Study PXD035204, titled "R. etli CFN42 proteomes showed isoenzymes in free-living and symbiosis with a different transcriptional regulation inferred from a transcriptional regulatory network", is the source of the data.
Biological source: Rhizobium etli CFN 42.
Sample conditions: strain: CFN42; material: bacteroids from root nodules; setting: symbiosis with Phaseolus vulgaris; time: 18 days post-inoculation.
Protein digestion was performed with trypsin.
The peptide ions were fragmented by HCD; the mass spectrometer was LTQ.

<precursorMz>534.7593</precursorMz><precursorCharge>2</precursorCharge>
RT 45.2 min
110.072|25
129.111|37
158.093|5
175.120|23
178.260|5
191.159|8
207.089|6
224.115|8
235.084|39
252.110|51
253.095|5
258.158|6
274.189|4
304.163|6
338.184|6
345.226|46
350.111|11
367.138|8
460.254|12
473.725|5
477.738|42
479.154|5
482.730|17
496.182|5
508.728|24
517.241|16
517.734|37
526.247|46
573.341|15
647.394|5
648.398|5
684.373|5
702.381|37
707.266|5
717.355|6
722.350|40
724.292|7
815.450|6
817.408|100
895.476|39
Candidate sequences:
1) NHDELDLGR, probability 0.99
Modifications: none | Molecular formula: C43H69N15O17 | Monoisotopic mass: 1067.4996 Da | Precursor mass error: +4.2 ppm | Backbone bonds with an ion: 7 of 8 | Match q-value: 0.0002
What each peak is:
mz,ion
110.072,H immonium
158.093,y1-NH3+
175.120,y1+
224.115,a2+
235.084,b2-NH3+
252.110,b2+
253.095,HD internal
345.226,y3+
350.111,b3-NH3+
367.138,b3+
460.254,y4+
477.738,y8++
479.154,b4-NH3+
496.182,b4+
526.247,parent-NH3++
573.341,y5+
684.373,y6-H2O+
702.381,y6+
707.266,b6-NH3+
724.292,b6+
817.408,y7+